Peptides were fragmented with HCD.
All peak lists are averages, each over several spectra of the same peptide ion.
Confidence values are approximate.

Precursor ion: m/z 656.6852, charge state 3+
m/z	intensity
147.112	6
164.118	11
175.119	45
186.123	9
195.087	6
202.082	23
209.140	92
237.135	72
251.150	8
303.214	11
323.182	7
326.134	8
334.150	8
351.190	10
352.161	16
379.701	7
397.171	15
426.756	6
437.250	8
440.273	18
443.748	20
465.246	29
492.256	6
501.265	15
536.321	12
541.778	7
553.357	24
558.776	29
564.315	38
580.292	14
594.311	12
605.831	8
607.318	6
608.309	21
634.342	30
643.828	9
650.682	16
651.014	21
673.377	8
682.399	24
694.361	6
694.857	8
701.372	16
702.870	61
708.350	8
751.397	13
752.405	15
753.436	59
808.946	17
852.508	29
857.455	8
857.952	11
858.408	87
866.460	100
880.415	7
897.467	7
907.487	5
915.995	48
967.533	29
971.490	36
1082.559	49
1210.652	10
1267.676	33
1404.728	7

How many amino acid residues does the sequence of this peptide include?
Its length is 17 residues.

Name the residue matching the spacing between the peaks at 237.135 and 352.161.
The difference is 115.026, which corresponds to aspartate (D), residue mass 115.027.

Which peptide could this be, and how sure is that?
HVDLVHGKDDVAELHKR, 99%

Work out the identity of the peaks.
175.119  y1+
303.214  y2+
440.273  y3+
553.357  y4+
682.399  y5+
753.436  y6+
852.508  y7+
426.756  y7++
967.533  y8+
1082.559  y9+
541.778  y9++
1210.652  y10+
605.831  y10++
1267.676  y11+
634.342  y11++
1404.728  y12+
702.870  y12++
752.405  y13++
808.946  y14++
866.460  y15++
915.995  y16++
237.135  b2+
352.161  b3+
465.246  b4+
564.315  b5+
701.372  b6+
351.190  b6++
379.701  b7++
443.748  b8++
501.265  b9++
558.776  b10++
608.309  b11++
643.828  b12++
708.350  b13++
897.467  b16++
694.361  y12-NH3++
857.455  y15-H2O++
857.952  y15-NH3++
907.487  y16-NH3++
334.150  b3-H2O+
492.256  b9-H2O++
209.140  a2+
437.250  a4+
536.321  a5+
673.377  a6+
650.682  p-H2O+++
651.014  p-NH3+++
186.123  internal GK
195.087  internal HG
251.150  internal LH
323.182  internal HGK
694.857  y12-NH3++ isotope

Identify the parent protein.
5-methyltetrahydropteroyltriglutamate--homocysteine methyltransferase (metE, P25665), residues 263 to 279.

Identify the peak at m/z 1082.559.
That's y9+ at m/z 1082.559, in other words the last 9 residues (DDVAELHKR), charge 1+.